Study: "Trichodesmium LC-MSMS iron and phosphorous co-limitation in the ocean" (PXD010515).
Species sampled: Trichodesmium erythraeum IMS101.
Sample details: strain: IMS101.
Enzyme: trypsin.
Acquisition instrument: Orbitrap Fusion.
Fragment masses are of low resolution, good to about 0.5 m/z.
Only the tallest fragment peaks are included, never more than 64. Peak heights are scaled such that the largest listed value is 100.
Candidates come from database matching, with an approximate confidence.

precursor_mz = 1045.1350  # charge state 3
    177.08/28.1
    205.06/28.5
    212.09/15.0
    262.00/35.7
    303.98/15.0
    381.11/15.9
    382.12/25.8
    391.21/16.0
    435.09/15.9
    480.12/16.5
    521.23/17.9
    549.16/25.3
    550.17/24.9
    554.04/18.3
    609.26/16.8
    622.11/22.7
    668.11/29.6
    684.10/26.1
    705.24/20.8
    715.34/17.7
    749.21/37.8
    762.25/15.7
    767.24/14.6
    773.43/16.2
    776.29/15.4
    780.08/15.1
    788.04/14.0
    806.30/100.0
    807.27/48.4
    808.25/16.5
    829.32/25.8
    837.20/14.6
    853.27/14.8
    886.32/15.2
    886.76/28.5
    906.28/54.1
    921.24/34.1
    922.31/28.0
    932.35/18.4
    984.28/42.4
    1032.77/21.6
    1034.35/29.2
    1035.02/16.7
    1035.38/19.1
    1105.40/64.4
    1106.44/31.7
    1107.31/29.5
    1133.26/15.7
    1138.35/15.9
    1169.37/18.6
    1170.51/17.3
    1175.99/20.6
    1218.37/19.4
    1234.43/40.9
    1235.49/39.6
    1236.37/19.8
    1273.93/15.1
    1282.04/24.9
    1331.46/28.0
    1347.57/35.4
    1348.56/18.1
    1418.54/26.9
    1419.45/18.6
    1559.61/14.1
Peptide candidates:
- GFGFVEM[Oxidation]SSENEEQKAIEALDGAEWMGR [90%]
Formula: C134H201N35O48S2; Calculated mass: 3132.3805 Da; Precursor error: +0.9 ppm; Share of listed intensity explained: 43%; Observed mass: 3132.383 Da
Peak labels:
    177.08/28.1 "a2"
    205.06/28.5 "b2"
    212.09/15.0 "unassigned"
    262.00/35.7 "b3"
    303.98/15.0 "unassigned"
    381.11/15.9 "a4"
    382.12/25.8 "unassigned"
    391.21/16.0 "unassigned"
    435.09/15.9 "unassigned"
    480.12/16.5 "unassigned"
    521.23/17.9 "unassigned"
    549.16/25.3 "y4"
    550.17/24.9 "unassigned"
    554.04/18.3 "unassigned"
    609.26/16.8 "unassigned"
    622.11/22.7 "unassigned"
    668.11/29.6 "unassigned"
    684.10/26.1 "unassigned"
    705.24/20.8 "unassigned"
    715.34/17.7 "unassigned"
    749.21/37.8 "y6"
    762.25/15.7 "unassigned"
    767.24/14.6 "unassigned"
    773.43/16.2 "unassigned"
    776.29/15.4 "unassigned"
    780.08/15.1 "unassigned"
    788.04/14.0 "unassigned"
    806.30/100.0 "y7"
    807.27/48.4 "y7 M+1"
    808.25/16.5 "unassigned"
    829.32/25.8 "unassigned"
    837.20/14.6 "unassigned"
    853.27/14.8 "b8-H2O"
    886.32/15.2 "unassigned"
    886.76/28.5 "unassigned"
    906.28/54.1 "unassigned"
    921.24/34.1 "y8"
    922.31/28.0 "unassigned"
    932.35/18.4 "unassigned"
    984.28/42.4 "unassigned"
    1032.77/21.6 "unassigned"
    1034.35/29.2 "y9"
    1035.02/16.7 "unassigned"
    1035.38/19.1 "unassigned"
    1105.40/64.4 "y10"
    1106.44/31.7 "y10 M+1"
    1107.31/29.5 "unassigned"
    1133.26/15.7 "unassigned"
    1138.35/15.9 "unassigned"
    1169.37/18.6 "unassigned"
    1170.51/17.3 "unassigned"
    1175.99/20.6 "y21 2+"
    1218.37/19.4 "unassigned"
    1234.43/40.9 "y11"
    1235.49/39.6 "y11 M+1"
    1236.37/19.8 "unassigned"
    1273.93/15.1 "unassigned"
    1282.04/24.9 "unassigned"
    1331.46/28.0 "unassigned"
    1347.57/35.4 "y12"
    1348.56/18.1 "y12 M+1"
    1418.54/26.9 "y13"
    1419.45/18.6 "y13 M+1"
    1559.61/14.1 "unassigned"